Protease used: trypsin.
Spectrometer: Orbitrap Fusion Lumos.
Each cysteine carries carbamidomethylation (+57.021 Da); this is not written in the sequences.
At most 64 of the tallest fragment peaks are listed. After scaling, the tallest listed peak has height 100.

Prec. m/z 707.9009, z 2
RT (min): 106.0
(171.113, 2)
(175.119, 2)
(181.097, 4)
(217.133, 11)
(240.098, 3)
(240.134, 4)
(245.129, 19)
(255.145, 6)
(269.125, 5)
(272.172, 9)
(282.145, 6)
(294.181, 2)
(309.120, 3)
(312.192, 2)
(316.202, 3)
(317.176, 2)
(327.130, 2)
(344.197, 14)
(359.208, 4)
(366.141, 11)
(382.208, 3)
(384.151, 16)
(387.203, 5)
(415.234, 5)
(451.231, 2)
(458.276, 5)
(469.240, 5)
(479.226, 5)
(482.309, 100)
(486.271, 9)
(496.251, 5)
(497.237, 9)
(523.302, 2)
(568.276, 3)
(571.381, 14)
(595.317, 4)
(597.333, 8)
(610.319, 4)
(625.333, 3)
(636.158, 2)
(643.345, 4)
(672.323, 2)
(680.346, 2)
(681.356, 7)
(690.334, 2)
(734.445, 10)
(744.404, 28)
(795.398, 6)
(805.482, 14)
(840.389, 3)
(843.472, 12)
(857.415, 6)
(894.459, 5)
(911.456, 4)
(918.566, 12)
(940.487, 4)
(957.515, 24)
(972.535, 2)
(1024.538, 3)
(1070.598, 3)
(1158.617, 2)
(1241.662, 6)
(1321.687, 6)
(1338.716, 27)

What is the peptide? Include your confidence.
1. [-17.0265]-QQSGLLAYPTLLK, confident

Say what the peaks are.
571.381,y5
734.445,y6
805.482,y7
918.566,y8
240.098,b2
327.130,b3
384.151,b4
497.237,b5
610.319,b6
681.356,b7
309.120,b3-H2O
366.141,b4-H2O
479.226,b5-H2O
469.240,a5
294.181,int(PTL-H2O)
312.192,int(PTL)

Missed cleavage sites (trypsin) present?
No missed cleavages.

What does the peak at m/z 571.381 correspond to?
m/z 571.381 is identified as y5, representing the last 5 residues (PTLLK), charge 1+.

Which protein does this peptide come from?
CCDC113/CCDC96 coiled-coil domain-containing protein (g.19390, A0A1B6FZF4, Cuerna arida), residues 675 to 687.

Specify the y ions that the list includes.
y5, y6, y7 and y8.